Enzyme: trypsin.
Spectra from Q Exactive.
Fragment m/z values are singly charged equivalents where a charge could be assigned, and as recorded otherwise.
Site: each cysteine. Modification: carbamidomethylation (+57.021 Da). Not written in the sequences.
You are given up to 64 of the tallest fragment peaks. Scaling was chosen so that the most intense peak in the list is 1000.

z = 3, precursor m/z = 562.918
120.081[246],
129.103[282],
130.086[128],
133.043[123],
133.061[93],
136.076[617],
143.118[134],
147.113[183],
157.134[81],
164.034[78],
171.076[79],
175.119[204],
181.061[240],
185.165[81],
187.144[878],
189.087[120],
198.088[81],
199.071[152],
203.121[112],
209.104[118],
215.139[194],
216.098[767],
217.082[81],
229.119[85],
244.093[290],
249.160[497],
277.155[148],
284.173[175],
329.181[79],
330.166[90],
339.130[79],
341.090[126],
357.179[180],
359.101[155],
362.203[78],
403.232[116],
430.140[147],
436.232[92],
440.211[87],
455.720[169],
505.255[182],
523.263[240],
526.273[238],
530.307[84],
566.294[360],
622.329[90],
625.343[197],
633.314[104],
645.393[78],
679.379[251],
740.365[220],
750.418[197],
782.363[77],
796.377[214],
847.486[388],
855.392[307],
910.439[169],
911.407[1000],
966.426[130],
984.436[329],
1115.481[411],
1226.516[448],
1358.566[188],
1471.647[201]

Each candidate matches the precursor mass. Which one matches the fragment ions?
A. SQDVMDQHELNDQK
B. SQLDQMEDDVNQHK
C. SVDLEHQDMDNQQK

B, SQLDQMEDDVNQHK.

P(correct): 99%
What each peak is: 129.103 y1-H2O, 130.086 y1-NH3, 147.113 y1, 198.088 b2-H2O, 199.071 b2-NH3, 216.098 b2, 284.173 y2, 329.181 b3, 357.179 int QLD, 526.273 y4, 625.343 y5, 740.365 y6, 855.392 y7, 966.426 y8-H2O, 984.436 y8, 1115.481 y9, 1226.516 y10-NH3, 1358.566 y11, 1471.647 y12